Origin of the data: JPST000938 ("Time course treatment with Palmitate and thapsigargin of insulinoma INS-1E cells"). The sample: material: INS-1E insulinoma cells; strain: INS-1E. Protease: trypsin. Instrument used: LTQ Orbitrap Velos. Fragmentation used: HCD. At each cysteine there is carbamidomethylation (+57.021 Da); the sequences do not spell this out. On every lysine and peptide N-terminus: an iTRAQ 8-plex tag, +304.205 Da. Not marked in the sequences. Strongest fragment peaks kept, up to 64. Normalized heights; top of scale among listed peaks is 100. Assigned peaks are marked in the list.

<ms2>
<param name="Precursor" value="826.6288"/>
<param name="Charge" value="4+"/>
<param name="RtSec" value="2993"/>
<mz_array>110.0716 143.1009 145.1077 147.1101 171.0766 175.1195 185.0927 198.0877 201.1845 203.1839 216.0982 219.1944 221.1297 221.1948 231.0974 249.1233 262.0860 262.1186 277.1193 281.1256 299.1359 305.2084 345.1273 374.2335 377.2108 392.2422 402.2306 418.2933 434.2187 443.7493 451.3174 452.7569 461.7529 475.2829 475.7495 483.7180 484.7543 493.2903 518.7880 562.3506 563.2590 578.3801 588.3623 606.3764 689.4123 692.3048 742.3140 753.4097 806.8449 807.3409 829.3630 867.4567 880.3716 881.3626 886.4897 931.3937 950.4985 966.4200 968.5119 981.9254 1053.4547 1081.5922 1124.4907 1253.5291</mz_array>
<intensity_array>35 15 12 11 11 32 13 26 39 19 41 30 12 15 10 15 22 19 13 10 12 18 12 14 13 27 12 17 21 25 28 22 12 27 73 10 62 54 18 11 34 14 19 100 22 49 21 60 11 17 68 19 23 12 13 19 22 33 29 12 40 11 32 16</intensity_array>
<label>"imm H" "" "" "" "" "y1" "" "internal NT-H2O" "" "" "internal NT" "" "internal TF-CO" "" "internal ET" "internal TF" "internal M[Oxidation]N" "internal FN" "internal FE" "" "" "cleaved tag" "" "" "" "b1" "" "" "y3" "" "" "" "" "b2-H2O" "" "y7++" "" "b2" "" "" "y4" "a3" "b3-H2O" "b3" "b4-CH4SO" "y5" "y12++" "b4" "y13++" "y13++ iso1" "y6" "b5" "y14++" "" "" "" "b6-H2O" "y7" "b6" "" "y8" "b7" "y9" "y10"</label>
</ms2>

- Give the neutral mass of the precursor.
  3302.486 Da, obtained as 4 × (m/z − 1.00728).

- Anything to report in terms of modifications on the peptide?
  Yes, namely oxidation on M4.

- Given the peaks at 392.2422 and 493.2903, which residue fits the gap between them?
  The separation is 101.0481, consistent with threonine (T) at residue mass 101.0477.

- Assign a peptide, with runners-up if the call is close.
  {"STLM[Oxidation]NTLFNTTFETEEASHHEECVR": 0.99}

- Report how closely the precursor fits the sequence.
  Using the theoretical m/z of 826.6354, one obtains an error of -8.0 ppm.